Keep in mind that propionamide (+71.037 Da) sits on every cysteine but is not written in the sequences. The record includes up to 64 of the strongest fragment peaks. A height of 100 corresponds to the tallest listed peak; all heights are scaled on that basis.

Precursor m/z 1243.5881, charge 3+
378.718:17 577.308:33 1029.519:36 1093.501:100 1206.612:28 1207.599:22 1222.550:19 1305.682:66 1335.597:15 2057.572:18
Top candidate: KIGYNPDTVAFVPISGWNGDDM[+15.9949]LEPSANM[+15.9949]PWFK [60%]; alternatively none of these [40%]
Marked peaks:
ion	m/z
y4	577.308
y9	1093.501
b11	1206.612
y10	1222.550
b12	1305.682
y23(2+)	1335.597

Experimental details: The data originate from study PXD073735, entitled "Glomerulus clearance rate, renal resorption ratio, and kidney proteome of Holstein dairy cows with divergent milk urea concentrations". organism=Bos taurus. Sample details: strain: German Holstein; material: kidney cortex and medulla; medium: total mixed ration, 15% crude protein. Proteolytic enzyme: trypsin. Data were collected on Q Exactive HF.